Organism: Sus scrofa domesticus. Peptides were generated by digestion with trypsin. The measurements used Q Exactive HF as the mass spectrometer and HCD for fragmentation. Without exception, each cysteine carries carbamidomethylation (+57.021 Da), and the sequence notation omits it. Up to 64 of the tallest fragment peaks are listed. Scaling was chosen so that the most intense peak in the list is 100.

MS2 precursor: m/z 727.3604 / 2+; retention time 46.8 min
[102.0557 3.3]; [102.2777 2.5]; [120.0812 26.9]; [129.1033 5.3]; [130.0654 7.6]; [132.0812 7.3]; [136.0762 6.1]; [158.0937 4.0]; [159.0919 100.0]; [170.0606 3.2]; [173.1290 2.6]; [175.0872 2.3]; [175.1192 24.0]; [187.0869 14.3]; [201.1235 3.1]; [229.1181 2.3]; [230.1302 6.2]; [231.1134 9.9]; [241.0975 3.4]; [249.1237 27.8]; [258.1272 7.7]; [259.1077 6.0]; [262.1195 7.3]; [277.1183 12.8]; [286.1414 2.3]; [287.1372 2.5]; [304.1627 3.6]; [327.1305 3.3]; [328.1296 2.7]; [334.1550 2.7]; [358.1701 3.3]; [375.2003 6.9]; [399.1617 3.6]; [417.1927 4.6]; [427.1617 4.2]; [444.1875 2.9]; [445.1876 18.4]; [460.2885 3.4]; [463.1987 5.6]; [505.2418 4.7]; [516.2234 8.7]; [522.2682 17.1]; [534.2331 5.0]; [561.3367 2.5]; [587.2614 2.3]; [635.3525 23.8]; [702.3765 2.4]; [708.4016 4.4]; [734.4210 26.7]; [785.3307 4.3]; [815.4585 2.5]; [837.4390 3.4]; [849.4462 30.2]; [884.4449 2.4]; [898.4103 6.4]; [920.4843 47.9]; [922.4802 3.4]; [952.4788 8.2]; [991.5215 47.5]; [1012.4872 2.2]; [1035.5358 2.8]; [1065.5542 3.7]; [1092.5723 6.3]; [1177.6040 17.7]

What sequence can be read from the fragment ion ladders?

With m/z 727.3604 and charge 2+, the precursor has a neutral mass of 1452.706 Da.

Beginning at water plus a proton (19.018), read the y ions from the C-terminus:
y1 175.1192: +156.1014 = R
y2 304.1627: +129.0435 = E
y3 375.2003: +71.0376 = A
y4 522.2682: +147.0679 = F
y5 635.3525: +113.0843 = L/I
y6 734.4210: +99.0685 = V
y7 849.4462: +115.0252 = D
y8 920.4843: +71.0381 = A
y9 991.5215: +71.0372 = A
y10 1177.6040: +186.0825 = W
End of the y ladder to MH+: 276.11 = tentatively E + F, order unknown

b-ion series, N-terminus onward, starting at 1.007 (a proton):
b2 277.1183: +276.1110 = tentatively E + F, order unknown
b3 463.1987: +186.0804 = W
b4 534.2331: +71.0344 = A

These singly charged ions give only part of the sequence: (276.1110 Da)WAADVLFAER. Mass does not tell L from I, so L stands for either.

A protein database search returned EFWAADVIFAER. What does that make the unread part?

EF accounts for the 276.1110 gap (calc. 276.111).
Its calculated mass is 1452.704 Da, and the precursor gives 1452.706.

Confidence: 99%
Assigned peaks: 102.06 = a(1), 120.08 = imm F, 158.09 = y(1)-NH3, 159.09 = imm W, 175.12 = y(1), 249.12 = a(2), 259.11 = b(2)-H2O, 277.12 = b(2), 286.14 = internal-ADV, 287.14 = y(2)-NH3, 304.16 = y(2), 334.16 = internal-FW, 358.17 = y(3)-NH3, 375.20 = y(3), 444.19 = internal-WAAD, 445.19 = b(3)-H2O, 463.20 = b(3), 505.24 = y(4)-NH3, 516.22 = b(4)-H2O, 522.27 = y(4), 534.23 = b(4), 587.26 = b(5)-H2O, 635.35 = y(5), 734.42 = y(6), 849.45 = y(7), 920.48 = y(8), 991.52 = y(9), 1177.60 = y(10)